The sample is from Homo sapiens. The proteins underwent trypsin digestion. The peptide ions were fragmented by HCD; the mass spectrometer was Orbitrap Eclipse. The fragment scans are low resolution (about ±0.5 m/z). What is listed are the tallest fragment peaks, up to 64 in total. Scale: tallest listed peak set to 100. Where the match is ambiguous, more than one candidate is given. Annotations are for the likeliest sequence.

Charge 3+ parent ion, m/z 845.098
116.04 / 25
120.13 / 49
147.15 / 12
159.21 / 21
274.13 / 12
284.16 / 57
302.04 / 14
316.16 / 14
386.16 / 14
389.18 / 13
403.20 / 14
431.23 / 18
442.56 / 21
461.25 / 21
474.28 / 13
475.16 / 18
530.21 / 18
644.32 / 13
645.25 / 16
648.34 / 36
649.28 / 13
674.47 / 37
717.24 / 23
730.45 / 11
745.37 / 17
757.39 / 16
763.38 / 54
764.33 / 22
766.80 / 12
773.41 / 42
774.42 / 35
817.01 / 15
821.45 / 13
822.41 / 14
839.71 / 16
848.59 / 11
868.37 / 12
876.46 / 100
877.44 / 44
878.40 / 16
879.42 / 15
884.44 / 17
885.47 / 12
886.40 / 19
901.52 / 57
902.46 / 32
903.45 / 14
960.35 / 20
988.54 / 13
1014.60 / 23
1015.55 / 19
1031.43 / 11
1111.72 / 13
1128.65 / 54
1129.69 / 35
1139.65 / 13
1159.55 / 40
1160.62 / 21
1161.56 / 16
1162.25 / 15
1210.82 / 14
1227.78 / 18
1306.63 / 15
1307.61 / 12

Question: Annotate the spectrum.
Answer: 876.46 b8, 901.52 y8, 763.38 b7, 1128.65 y10, 120.13 F immonium, 877.44 b8 iso1, 773.41 y7, 1159.55 b11, 674.47 y6, 648.34 b6, 1129.69 y10 iso1, 902.46 y8 iso1, 1014.60 y9, 764.33 b7 iso1, 461.25 y4, 1160.62 b11 iso1, 886.40 y16^2+, 1227.78 y11, 745.37 y13^2+ or b7-H2O, 817.01 b15^2+, 1306.63 b12, 386.16 b4, 649.28 b6 iso1, 147.15 y1, 1307.61 b12 iso1

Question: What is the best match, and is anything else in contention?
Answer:
1) PGAC(+57.02)YVDIPADFVNLQVNVNSIK - very strong, 99%